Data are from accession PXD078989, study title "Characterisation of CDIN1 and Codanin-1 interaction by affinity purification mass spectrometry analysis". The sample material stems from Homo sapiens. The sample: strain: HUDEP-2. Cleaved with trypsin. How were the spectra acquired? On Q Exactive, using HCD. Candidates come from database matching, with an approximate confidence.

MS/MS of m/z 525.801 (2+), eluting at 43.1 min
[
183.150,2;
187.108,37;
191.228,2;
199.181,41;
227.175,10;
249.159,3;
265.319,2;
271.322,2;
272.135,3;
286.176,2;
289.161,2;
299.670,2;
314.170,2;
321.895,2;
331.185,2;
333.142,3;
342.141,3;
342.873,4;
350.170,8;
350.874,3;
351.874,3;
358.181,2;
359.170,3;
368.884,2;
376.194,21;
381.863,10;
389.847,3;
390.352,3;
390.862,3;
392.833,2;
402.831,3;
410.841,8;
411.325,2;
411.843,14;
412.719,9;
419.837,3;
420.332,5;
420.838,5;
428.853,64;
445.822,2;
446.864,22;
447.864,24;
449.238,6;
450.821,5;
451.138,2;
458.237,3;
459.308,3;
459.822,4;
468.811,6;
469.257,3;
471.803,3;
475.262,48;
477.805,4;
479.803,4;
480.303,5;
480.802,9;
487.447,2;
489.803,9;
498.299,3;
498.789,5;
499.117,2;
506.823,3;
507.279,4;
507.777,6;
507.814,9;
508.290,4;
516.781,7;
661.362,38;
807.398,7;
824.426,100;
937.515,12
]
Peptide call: LIYK(+58.01)VSNR
ID confidence: 0.75
Alternative assignments: n/a
Neutral mass: 1049.587 Da
Annotated peaks:
ion	m/z
y6	824.43
y4	475.26
a2	199.18
y5	661.36
internal-VS	187.11
y3	376.19
y7	937.52
b2	227.18
y6²⁺	412.72
internal-YK(+58.01)	350.17
y6-NH3	807.40
internal-YK(+58.01)V	449.24
y3-NH3	359.17
y7²⁺	469.26
y4-NH3	458.24
y2-NH3	272.14
y5²⁺	331.19
y2	289.16
y3-H2O	358.18
internal-K(+58.01)V	286.18